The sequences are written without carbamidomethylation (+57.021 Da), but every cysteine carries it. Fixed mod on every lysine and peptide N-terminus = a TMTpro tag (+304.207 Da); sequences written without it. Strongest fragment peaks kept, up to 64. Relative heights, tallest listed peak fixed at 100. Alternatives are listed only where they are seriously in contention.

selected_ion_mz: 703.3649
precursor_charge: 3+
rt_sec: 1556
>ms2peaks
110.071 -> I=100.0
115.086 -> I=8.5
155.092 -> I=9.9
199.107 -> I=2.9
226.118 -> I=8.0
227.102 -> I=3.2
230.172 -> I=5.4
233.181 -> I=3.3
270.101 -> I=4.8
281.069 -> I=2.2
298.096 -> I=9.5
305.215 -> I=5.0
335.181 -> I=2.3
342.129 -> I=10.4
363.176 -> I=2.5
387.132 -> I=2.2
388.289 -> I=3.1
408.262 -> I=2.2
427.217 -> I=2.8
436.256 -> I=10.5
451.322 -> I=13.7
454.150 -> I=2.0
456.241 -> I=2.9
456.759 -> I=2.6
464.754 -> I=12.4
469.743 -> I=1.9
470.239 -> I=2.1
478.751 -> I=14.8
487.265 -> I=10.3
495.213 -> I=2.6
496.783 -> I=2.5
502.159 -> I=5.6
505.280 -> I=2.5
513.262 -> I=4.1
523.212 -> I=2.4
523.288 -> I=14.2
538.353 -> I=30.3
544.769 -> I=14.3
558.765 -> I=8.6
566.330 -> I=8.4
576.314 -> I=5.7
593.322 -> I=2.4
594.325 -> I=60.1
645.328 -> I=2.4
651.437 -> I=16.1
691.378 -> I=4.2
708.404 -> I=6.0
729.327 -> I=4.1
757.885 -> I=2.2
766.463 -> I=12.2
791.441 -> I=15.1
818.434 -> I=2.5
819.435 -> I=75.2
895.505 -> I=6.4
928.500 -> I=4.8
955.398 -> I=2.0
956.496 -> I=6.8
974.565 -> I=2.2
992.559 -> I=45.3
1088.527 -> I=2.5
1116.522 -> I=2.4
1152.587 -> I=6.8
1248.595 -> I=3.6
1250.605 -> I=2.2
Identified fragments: 451.32 -> y1; 538.35 -> y2; 651.44 -> y3; 766.46 -> y4; 895.51 -> y5; 992.56 -> y6; 496.78 -> y6^2+; 1152.59 -> y7; 645.33 -> y8^2+; 757.89 -> y10^2+; 436.26 -> b1; 523.29 -> b2; 594.33 -> b3; 691.38 -> b4; 819.44 -> b5; 956.50 -> b6; 478.75 -> b6^2+; 1116.52 -> b7; 558.77 -> b7^2+; 729.33 -> b10^2+; 505.28 -> b2-H2O; 576.31 -> b3-H2O; 469.74 -> b6-H2O^2+; 470.24 -> b6-NH3^2+; 408.26 -> a1; 566.33 -> a3; 791.44 -> a5; 928.50 -> a6; 1088.53 -> a7; 199.11 -> int PE-CO; 226.12 -> int PQ; 227.10 -> int PE; 270.10 -> int HC-CO; 298.10 -> int HC; 342.13 -> int PED; 363.18 -> int PQH; 387.13 -> int CPE; 502.16 -> int CPED; 523.21 -> int PQHC; 110.07 -> imm H; 305.22 -> cleaved tag
Peptide call: MSAPQHCPEDISK
Match confidence: secure, 99%
Alternatives: none
Precursor mass error: +2.0 ppm
Explained intensity: 83%
Bond coverage: 12 of 12
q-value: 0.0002
Taxon: Homo sapiens
Measured neutral mass: 2107.073 Da

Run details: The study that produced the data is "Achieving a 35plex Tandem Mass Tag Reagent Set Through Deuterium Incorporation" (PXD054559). The biological material was derived from Homo sapiens. Sample details: material: cells. Peptides were generated by digestion with trypsin. The data were collected using HCD fragmentation.